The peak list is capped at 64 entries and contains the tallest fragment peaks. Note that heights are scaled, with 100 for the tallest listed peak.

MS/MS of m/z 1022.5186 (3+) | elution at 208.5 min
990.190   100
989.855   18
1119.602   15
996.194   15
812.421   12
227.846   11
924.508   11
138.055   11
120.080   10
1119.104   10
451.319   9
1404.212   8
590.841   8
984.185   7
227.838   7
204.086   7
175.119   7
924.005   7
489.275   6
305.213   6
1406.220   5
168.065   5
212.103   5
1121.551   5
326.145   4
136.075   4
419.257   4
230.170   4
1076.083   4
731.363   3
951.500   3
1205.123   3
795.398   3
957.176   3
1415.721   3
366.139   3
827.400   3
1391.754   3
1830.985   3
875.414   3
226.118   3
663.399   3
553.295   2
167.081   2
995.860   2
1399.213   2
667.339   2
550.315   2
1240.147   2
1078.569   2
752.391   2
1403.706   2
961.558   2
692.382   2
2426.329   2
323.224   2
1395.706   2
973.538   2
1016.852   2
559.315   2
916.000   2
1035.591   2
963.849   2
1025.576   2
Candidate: [+304.2071]-NAS[+79.9663]GDSGFVPNNILDIVRPPESGLGR - 90%
Modified residues: a TMTpro tag on the N-terminus and phosphorylation on S3; Molecular formula: C123[13C]7H211N36[15N]2O45P; Monoisotopic mass: 3064.5304 Da; Precursor error: +1.2 ppm; Intensity explained: 37%; Bond coverage: 9 of 25; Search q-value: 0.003; Protein: Epidermal growth factor receptor kinase substrate 8 (EPS8, Q12929); Residues: 572-597; Species: Homo sapiens; Precursor neutral mass: 3064.534 Da
Fragment ions: immonium F (120.080), y1 (175.119), tag ion (305.213), internal PNN (326.145), b1 (419.257), y5 (489.275), b3-H3PO4 (559.315), y11(2+) (590.841), internal PNNILD (667.339), b5-H3PO4 (731.363), y8-NH3 (795.398), y8 (812.421), b7-H3PO4 (875.414), y17(2+) (924.005), y17(2+) iso1 (924.508), y9-NH3 (951.500), y18(2+) (973.538), parent-H3PO4(3+) (989.855), b18-H3PO4(2+) (1078.569), y21(2+) (1119.104), y21(2+) iso1 (1119.602), b9-H3PO4 (1121.551), y23(2+) (1205.123), b21-H3PO4(2+) (1240.147), y13-NH3 (1391.754)

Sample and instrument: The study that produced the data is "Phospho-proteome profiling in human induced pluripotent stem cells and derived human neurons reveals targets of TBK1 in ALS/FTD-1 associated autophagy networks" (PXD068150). Origin (species): Homo sapiens. The peptides come from proteins digested with trypsin. Fragmentation type: HCD.